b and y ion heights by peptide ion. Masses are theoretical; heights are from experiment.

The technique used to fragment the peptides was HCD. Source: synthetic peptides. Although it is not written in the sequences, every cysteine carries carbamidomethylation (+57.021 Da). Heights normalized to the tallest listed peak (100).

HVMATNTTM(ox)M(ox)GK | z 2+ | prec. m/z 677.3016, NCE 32
147.113 2 y1
204.134 6 y2
237.135 100 b2
351.170 9 y3
368.175 12 b3
439.212 7 b4
498.205 5 y4
540.260 3 b5
599.253 4 y5
654.303 2 b6
700.300 2 y6
755.350 2 b7
814.343 4 y7
856.398 2 b8
915.391 7 y8
986.428 11 y9
1003.434 2 b9
1117.469 43 y10
1216.537 10 y11

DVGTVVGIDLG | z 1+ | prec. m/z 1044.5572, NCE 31
215.103 38 b2
272.124 20 b3
373.172 100 b4
472.240 98 b5
571.309 62 b6
573.324 20 y6
628.330 60 b7
741.414 25 b8

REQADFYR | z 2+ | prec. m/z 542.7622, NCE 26
175.119 27 y1
286.151 2 b2
338.182 2 y2
414.210 1 b3
485.247 100 b4
600.274 99 b5
671.315 3 y5
747.342 23 b6
799.373 8 y6
910.405 24 b7
928.416 15 y7